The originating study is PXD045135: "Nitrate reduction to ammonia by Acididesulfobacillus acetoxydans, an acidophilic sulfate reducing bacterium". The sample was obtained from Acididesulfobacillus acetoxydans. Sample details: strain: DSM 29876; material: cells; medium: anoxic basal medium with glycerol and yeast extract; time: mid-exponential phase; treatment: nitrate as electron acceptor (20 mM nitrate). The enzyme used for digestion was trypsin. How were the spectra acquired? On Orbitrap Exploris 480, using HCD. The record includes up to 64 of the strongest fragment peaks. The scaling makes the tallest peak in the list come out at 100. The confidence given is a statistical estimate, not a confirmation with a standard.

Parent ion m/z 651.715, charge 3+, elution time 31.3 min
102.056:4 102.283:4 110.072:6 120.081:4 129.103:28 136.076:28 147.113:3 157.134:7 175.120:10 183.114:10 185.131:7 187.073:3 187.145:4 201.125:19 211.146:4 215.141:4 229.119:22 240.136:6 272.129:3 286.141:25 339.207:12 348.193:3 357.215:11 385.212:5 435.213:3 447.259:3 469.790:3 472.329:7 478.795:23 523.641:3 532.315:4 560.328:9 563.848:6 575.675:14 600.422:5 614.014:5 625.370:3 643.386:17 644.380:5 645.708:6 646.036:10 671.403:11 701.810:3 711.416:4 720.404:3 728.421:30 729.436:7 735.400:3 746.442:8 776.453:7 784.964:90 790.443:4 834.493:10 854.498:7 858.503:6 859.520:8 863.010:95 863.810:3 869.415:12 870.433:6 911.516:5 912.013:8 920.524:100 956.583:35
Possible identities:
1. LDGVLNLRVDEEKLLAR, near certain, 99%
Modifications: none | Chemical formula: C85H149N25O27 | Calculated monoisotopic mass: 1952.1055 Da | Share of listed intensity explained: 62% | Cleavages seen: 11 of 16 | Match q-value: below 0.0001 | Source protein: Adenylate kinase (adk, A0A8S0WEI5) | Measured neutral mass: 1952.123 Da | Order not fixed by the main ion series: L7-D10
What each peak is: 102.056 Imm-E, 175.120 y(1)+, 201.125 a(2)+, 229.119 b(2)+, 286.141 b(3)+, 357.215 a(4)+, 385.212 b(4)+, 472.329 y(4)+, 575.675 y(15)+++, 600.422 y(5)+, 614.014 y(16)+++, 645.708 precursor-H2O+++, 646.036 precursor-NH3+++, 671.403 y(11)++, 728.421 y(12)++, 776.453 y(13)-NH3++, 784.964 y(13)++, 834.493 y(14)++, 854.498 b(15)++, 858.503 y(7)+, 863.010 y(15)++, 911.516 y(16)-H2O++, 912.013 y(16)-NH3++, 920.524 y(16)++
Another precursor seems to contribute: ALYPLTINLASK (2+, m/z 652.39): 147.113 y(1)+, 185.131 b(2)+, 348.193 b(3)+, 532.315 y(5)+, 746.442 y(7)+, 956.583 y(9)+